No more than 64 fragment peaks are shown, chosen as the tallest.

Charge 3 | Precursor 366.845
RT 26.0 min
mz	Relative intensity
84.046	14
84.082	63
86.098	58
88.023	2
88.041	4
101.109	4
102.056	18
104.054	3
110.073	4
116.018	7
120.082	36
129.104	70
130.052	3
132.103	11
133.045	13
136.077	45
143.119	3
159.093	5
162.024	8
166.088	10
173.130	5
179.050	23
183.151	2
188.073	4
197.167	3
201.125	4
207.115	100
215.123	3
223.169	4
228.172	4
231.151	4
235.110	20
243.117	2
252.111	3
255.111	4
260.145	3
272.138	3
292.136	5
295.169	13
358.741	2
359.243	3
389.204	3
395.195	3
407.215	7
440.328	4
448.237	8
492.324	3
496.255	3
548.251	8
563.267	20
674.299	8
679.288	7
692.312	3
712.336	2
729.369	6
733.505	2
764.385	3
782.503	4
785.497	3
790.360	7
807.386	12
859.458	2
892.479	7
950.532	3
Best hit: KMFEDRLC(cam)
How sure: 0.99
Formula: C46H75N13O14S2; Share of listed intensity explained: 45%; Bond coverage: 6 of 7; Source protein: Glutathione S-transferase class-mu 26 kDa isozyme (P08515); Protein's organism: Schistosoma japonicum; Specificity: one end was not made by the enzyme; Residues whose order the peaks leave open: K1-M2
Fragment ions: 84.046 E-H2O immonium; 84.082 K-NH3 immonium; 86.098 L/I immonium; 88.041 D immonium; 101.109 a1; 102.056 E immonium; 104.054 M immonium; 120.082 F immonium; 133.045 C(cam) immonium; 179.050 y1; 243.117 b2-NH3; 260.145 b2; 292.136 y2; 389.204 b3-H2O; 395.195 b6-H2O++; 407.215 b3; 448.237 y3; 548.251 int. FEDR; 563.267 y4; 674.299 y5-H2O; 692.312 y5; 790.360 b6-NH3; 807.386 b6

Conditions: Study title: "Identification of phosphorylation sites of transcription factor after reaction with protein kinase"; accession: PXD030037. Sampled organism(s): Malus domestica. Experimental condition: extract: in-gel chymotrypsin digest. The proteins underwent chymotrypsin digestion. Data were collected on Q Exactive.